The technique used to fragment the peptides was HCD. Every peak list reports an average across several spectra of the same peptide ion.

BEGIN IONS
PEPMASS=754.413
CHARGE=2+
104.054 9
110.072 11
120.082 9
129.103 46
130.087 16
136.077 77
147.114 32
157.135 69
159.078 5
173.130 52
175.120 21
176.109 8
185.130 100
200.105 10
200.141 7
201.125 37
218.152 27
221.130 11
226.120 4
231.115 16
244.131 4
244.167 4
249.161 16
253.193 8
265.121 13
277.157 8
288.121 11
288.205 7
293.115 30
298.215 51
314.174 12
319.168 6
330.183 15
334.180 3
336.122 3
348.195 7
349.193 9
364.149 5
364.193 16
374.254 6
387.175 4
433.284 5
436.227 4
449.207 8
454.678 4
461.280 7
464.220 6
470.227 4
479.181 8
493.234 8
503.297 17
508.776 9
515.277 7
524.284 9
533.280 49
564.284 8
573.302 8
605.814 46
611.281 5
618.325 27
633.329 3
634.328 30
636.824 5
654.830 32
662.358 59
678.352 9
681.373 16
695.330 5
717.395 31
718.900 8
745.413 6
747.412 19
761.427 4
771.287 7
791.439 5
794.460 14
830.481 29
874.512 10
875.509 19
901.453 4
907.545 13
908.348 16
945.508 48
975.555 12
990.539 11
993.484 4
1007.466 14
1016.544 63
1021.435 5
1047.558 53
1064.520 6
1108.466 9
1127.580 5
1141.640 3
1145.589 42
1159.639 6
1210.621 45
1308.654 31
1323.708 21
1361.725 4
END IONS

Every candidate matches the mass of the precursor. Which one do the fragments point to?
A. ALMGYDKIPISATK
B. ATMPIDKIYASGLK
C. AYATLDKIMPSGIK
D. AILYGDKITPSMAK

Answer: D
Matches (b and y ions) = 7 for A, 4 for B, 5 for C and 25 for D.

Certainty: 99%
Assigned peaks: 104.054: immonium M, 129.103: y1-H2O+, 130.087: y1-NH3+, 136.077: immonium Y, 147.114: y1+, 157.135: a2+, 185.130: b2+, 200.141: y2-H2O+, 201.125: y2-NH3+, 218.152: y2+, 244.131: DK internal, 249.161: LY-CO internal, 277.157: LY internal, 298.215: b3+, 334.180: LYG internal, 336.122: YGD internal, 349.193: y3+, 387.175: PSMA internal, 433.284: a4+, 436.227: y4+, 449.207: LYGD internal, 461.280: b4+, 464.220: YGDK internal, 524.284: y10++, 533.280: y5+, 605.814: y11++, 633.329: b6+, 634.328: y6+, 662.358: y12++, 718.900: y13++, 745.413: precursor-H2O++, 747.412: y7+, 761.427: b7+, 874.512: b8+, 875.509: y8+, 975.555: b9+, 990.539: y9+, 1047.558: y10+, 1141.640: b11-H2O+, 1159.639: b11+, 1210.621: y11+, 1323.708: y12+, 1361.725: b13+